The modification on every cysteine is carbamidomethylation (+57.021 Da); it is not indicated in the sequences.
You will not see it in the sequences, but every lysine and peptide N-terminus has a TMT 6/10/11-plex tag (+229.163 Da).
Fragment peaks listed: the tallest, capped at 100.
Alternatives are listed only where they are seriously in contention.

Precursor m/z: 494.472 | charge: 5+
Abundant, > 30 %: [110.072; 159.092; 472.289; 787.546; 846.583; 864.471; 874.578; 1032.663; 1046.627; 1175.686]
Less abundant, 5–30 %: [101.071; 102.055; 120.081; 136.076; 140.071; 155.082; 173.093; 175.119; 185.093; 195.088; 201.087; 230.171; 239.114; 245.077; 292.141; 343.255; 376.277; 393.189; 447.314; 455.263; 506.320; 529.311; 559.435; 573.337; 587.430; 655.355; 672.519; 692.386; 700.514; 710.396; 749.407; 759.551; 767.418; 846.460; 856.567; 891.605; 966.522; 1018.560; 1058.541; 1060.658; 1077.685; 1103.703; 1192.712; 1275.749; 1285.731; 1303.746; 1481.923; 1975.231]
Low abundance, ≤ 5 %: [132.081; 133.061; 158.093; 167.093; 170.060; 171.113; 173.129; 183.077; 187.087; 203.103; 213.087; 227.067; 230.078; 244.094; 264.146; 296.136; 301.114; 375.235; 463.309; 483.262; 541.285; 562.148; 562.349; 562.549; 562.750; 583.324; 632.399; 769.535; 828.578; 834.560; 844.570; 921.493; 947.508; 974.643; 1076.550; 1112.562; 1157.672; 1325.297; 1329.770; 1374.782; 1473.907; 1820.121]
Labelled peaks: b6 at 1175.686, y8 at 864.471, b4 at 874.578, y4 at 472.289, a5 at 1032.663, a4 at 846.583, Imm-W at 159.092, Imm-H at 110.072, b3 at 787.546, y5 at 573.337, y6-H2O at 692.386, whole tag at 230.171, y1 at 175.119, y8-H2O at 846.460, y7 at 767.418, y6 at 710.396, b5 at 1060.658, b7 at 1303.746, Imm-E at 102.055, y7-H2O at 749.407, int AE at 201.087, b2 at 700.514, b4-H2O at 856.567, Imm-Q at 101.071, a3 at 759.551, b1 at 587.430, int PG at 155.082, a2 at 672.519, int AE-CO at 173.093, int GH at 195.088, int PS at 185.093, int PGH at 292.141, int HT at 239.114, int TPGH at 393.189, a7 at 1275.749, y4-NH3 at 455.263, a1 at 559.435, b7-H2O at 1285.731, y1-NH3 at 158.093, int DQ at 244.094, y9-H2O at 947.508, y10-H2O at 1076.550, b3-H2O at 769.535, y9²⁺ at 483.262, y3 at 375.235, int GH-CO at 167.093, int GHT at 296.136, b6-H2O at 1157.672, int AE-H2O at 183.077, b8 at 1374.782
Candidates:
1. KLSSWDQAETPGHTPSLR (prob. 0.99)
Mods: only the fixed ones
Formula: C103[13C]8H176N28[15N]2O33
Calculated monoisotopic mass: 2467.3225 Da
Backbone bonds with an ion: 16 of 17
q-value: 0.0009
Protein: Splicing factor 3B subunit 1 (SF3B1, O75533)
Taxon: Homo sapiens
Measured neutral mass: 2467.324 Da
Residues the ladder does not order: S16-L17

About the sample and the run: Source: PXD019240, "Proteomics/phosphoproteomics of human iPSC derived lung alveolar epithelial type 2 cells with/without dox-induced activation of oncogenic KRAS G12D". Species of origin: Homo sapiens. Conditions of this sample: strain: iPSC line with NKX2-1 GFP and SFTPC tdTomato reporters; material: iPSC-derived alveolar epithelial type 2 cells; genotype: doxycycline-inducible KRAS G12D in AAVS1; extract: whole proteome; tmt mix: doxycycline vs vehicle. enzyme=trypsin. Instrument of acquisition: Q Exactive HF-X. These are deconvoluted peaks, so an ion of higher charge, the precursor included, can appear at its 1+ m/z.